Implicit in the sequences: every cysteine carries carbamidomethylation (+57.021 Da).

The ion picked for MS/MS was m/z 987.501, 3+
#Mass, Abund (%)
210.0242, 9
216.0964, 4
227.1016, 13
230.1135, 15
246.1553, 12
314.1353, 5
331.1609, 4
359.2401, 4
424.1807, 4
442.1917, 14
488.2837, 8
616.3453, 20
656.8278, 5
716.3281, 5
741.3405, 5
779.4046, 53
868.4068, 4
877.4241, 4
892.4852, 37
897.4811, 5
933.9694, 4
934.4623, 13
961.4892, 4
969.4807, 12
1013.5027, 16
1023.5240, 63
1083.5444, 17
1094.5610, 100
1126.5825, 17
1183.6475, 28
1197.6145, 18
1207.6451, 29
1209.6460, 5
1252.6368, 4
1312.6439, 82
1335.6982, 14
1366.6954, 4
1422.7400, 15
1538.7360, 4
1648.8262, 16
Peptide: TQADSGRPTVIADPESQLAMLYQEIAR
Certainty: 99%
Could also be: none
Chemical formula: C126H206N36O44S
Theoretical neutral mass: 2959.4709 Da
Matched intensity: 85%
Bonds covered: 17 of 26
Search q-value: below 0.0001
Organism: Pseudomonas aeruginosa
Observed mass: 2959.481 Da
Annotation: 216.0964 (int. SQ), 227.1016 (int. PE), 230.1135 (b2), 246.1553 (y2), 314.1353 (int. PES), 359.2401 (y3), 442.1917 (int. PESQ), 488.2837 (y4), 616.3453 (y5), 656.8278 (b13^2+), 716.3281 (b7), 779.4046 (y6), 868.4068 (b17-H2O^2+), 877.4241 (b17^2+), 892.4852 (y7), 933.9694 (b18^2+), 969.4807 (b19^2+), 1013.5027 (b10), 1023.5240 (y8), 1094.5610 (y9), 1126.5825 (b11), 1197.6145 (b12), 1207.6451 (y10), 1312.6439 (b13), 1335.6982 (y11), 1422.7400 (y12), 1538.7360 (b15), 1648.8262 (y14)

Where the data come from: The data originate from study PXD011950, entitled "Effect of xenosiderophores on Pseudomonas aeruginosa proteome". Species sampled: Pseudomonas aeruginosa PAO1. The sample: strain: PAO1; material: cell lysate; medium: iron-starvation medium. The peptides result from digestion with trypsin. Instrument of acquisition: Q Exactive.